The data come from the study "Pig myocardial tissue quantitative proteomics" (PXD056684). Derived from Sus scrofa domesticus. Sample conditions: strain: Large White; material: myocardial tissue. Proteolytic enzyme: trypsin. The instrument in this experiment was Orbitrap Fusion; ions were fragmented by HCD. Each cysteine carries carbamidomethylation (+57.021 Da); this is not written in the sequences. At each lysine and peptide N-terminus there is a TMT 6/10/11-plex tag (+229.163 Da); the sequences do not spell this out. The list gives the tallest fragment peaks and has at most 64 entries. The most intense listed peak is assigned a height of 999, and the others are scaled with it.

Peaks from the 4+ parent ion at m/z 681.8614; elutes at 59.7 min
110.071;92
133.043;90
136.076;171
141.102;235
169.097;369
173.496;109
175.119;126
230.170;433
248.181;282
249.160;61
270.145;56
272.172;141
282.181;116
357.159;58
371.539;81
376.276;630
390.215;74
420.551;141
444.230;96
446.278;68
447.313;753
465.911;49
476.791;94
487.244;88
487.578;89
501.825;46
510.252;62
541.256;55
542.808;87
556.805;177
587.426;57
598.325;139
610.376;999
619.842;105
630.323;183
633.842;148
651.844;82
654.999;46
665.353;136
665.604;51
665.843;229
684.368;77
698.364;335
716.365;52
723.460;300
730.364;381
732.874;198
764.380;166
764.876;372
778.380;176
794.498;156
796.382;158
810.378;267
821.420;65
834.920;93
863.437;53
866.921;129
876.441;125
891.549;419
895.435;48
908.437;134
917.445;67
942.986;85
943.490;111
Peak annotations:
376.276,y1 +K
447.313,y2 +A
610.376,y3 +Y
723.460,y4 +I
794.498,y5 +A
891.549,y6 +P
446.278,y6++
587.426,b1 +K
476.791,b4++ +HNN
556.805,b5++ +C
371.539,b5+++
630.323,b6++ +M(ox)
420.551,b6+++
665.843,b7++ +A
444.230,b7+++
730.364,b8++ +E
487.244,b8+++
810.378,b9++ +C
866.921,b10++ +L
917.445,b11++ +T
908.437,b11-H2O++
141.102,int. PA-CO
169.097,int. PA
270.145,int. TPA
282.181,int. PAI
110.071,imm(H)
133.043,imm(C(cam))
136.076,imm(Y)
230.170,cleaved tag
487.578,b8+++ iso1
Peptide candidates:
1) KHNNCM(ox)AECLTPAIYAK [0.99]
PTMs: oxidation on M6; Molecular formula: C109[13C]12H197N28[15N]3O33S3; Monoisotopic mass: 2723.4166 Da; Precursor error: -0.0 ppm